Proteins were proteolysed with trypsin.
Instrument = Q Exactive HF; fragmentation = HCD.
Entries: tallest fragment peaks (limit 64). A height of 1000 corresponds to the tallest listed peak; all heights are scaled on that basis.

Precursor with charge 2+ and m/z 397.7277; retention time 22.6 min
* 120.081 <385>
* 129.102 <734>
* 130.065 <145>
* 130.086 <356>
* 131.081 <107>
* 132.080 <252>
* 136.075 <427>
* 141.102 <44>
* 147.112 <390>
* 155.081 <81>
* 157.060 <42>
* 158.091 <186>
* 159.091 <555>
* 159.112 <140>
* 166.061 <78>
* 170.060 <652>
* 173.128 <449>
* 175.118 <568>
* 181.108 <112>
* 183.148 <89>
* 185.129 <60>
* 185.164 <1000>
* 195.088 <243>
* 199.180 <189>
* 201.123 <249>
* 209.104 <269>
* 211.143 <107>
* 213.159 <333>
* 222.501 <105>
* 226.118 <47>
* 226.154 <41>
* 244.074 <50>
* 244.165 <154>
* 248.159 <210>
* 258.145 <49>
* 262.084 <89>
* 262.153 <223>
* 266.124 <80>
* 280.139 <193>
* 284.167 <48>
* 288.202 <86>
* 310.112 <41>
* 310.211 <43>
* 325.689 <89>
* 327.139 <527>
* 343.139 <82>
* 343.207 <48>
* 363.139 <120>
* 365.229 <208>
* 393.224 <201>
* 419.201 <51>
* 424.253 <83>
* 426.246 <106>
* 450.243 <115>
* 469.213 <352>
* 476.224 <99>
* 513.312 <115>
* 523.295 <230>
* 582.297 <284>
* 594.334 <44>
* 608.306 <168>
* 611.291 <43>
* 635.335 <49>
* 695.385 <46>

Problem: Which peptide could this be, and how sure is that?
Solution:
#1 SLAPGPPR, probability 98%

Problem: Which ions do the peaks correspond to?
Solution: 158.091: y1-NH3, 173.128: a2, 175.118: y1, 201.123: b2, 244.165: a3, 262.153: y5++, 426.246: y4, 594.334: y6